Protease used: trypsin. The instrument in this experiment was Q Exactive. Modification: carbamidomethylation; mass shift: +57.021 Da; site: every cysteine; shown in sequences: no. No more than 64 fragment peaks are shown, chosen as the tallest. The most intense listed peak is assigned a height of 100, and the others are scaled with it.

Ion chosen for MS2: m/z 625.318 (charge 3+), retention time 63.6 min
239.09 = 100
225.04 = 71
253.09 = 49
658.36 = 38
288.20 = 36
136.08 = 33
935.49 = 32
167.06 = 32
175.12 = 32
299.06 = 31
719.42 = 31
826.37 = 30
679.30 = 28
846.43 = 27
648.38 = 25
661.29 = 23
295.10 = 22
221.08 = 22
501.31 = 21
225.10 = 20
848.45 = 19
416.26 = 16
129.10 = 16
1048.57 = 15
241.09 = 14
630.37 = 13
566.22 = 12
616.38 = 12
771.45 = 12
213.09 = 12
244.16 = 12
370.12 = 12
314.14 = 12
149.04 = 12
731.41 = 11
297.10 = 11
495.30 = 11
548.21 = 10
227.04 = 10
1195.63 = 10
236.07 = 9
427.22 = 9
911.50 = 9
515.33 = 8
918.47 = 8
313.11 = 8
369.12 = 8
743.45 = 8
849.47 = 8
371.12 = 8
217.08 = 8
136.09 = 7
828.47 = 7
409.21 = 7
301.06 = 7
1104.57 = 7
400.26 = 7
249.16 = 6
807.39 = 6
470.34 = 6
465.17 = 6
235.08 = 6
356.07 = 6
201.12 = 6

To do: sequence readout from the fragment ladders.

With a charge of 3+, the precursor at m/z 625.318 amounts to 1872.932 Da as a neutral molecule.

y series, reading in from the C-terminus, initial value water plus a proton (19.018):
y2 244.16: +225.14 = a gap, perhaps K + P
y3 400.26: +156.10 = R
y4 501.31: +101.05 = T
y5 648.38: +147.07 = F
y6 719.42: +71.04 = A
y7 848.45: +129.03 = E
y8 935.49: +87.04 = S
y9 1048.57: +113.08 = L/I
y10 1195.63: +147.06 = F
Intact peptide (MH+) less the final y ion: 678.31 = an unassigned stretch

Stepping through the b ions from the N-terminus, beginning from a proton (1.007):
b2 253.09: +252.08 = a gap, perhaps D + H
b4 465.17: +212.08 = a gap, perhaps D + P
b5 566.22: +101.05 = T
b6 679.30: +113.08 = L/I
b7 826.37: +147.07 = F

Result: [gap 252.08][gap 212.08]TLFLSEAFTR[gap 225.14], incomplete where a mass is shown. I and L are not distinguished.

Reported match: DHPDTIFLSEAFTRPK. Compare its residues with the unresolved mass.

252.08: DH, 252.086 by calculation
212.08: PD, 212.080 by calculation
225.14: PK, 225.148 by calculation
Its calculated mass is 1872.937 Da, and the precursor gives 1872.932.

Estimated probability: 99%
Explained peaks: 244.16: y2; 400.26: y3; 501.31: y4; 648.38: y5; 719.42: y6; 848.45: y7; 935.49: y8; 1048.57: y9; 1195.63: y10; 253.09: b2; 465.17: b4; 566.22: b5; 679.30: b6; 826.37: b7; 129.10: y1-H2O; 630.37: y5-H2O; 918.47: y8-NH3; 235.08: b2-H2O; 548.21: b5-H2O; 661.29: b6-H2O; 225.10: a2; 314.14: int PDT
Probably co-isolated: RIPAGYIGTVDDTVAAVR (3+, m/z 625.34): 175.12: y1; 416.26: y4; 495.30: b5; 515.33: y5; 616.38: y6; 658.36: b6; 731.41: y7; 771.45: b7; 828.47: b8; 846.43: y8